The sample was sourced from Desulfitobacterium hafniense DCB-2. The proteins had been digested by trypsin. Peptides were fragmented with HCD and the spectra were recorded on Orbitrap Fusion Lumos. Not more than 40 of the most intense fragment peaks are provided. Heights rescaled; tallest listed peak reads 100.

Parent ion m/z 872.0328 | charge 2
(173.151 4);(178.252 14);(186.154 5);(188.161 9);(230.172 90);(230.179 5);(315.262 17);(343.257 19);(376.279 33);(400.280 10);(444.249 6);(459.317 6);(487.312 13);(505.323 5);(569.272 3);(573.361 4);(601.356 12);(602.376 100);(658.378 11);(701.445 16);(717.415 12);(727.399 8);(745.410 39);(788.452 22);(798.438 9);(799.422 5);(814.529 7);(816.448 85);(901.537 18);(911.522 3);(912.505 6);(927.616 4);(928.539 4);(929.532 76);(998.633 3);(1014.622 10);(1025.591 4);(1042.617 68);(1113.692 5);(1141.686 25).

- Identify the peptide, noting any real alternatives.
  {"(+229.16)-LGSNGSAILVPEK(+229.16)": "confident, 99%"}

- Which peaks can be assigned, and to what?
  376.28 y1 +K(+229.16) | 505.32 y2 +E | 602.38 y3 +P | 701.45 y4 +V | 814.53 y5 +L | 927.62 y6 +I | 343.26 b1 +(+229.16)-L | 400.28 b2 +G | 487.31 b3 +S | 601.36 b4 +N | 658.38 b5 +G | 745.41 b6 +S | 816.45 b7 +A | 929.53 b8 +I | 1042.62 b9 +L | 1141.69 b10 +V | 727.40 b6-H2O | 798.44 b7-H2O | 799.42 b7-NH3 | 911.52 b8-H2O | 912.51 b8-NH3 | 1025.59 b9-NH3 | 315.26 a1 | 459.32 a3 | 573.36 a4 | 717.42 a6 | 788.45 a7 | 901.54 a8 | 1014.62 a9 | 1113.69 a10 | 230.17 whole tag